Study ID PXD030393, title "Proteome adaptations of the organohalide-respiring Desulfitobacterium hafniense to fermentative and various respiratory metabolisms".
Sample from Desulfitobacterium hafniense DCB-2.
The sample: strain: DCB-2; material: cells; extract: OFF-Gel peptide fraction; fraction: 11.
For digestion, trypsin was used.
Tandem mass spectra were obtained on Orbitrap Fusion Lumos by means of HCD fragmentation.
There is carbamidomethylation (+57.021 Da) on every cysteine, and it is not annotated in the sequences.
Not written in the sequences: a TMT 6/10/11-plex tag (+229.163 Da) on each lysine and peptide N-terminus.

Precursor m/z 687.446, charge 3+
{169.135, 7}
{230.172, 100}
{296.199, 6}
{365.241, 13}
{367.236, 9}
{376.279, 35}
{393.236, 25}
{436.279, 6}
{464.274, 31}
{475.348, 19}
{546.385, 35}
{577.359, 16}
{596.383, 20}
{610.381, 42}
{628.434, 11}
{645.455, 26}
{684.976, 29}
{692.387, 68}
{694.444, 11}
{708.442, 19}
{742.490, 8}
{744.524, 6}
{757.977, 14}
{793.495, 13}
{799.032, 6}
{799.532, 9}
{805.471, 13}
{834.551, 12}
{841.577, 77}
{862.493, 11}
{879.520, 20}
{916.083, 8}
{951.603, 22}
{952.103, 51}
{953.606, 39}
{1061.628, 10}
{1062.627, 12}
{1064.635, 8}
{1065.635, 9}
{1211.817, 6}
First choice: YAIDIGKPVVAVK
Probability: 99%
Not ruled out: none
PTMs: only the fixed ones | Formula: C89[13C]12H169N18[15N]3O23 | Matched intensity: 75% | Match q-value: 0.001 | Protein: Thoeris protein ThsB TIR-like domain-containing protein (Dhaf_4659, B8FXQ5) | Position in protein: 82-94
Annotated peaks: intact tag (230.172), PVV internal (296.199), a1 (365.241), PVVA internal (367.236), y1 (376.279), b1 (393.236), a2 (436.279), b2 (464.274), y2 (475.348), y3 (546.385), b3 (577.359), b7++ (610.381), y8++ (628.434), y4 (645.455), y9++ (684.976), b4 (692.387), b9++ (708.442), y10++ (742.490), y5 (744.524), b10++ (757.977), b11++ (793.495), y11++ (799.032), y11++ isotope (799.532), b5 (805.471), y12++ (834.551), y6 (841.577), b6 (862.493)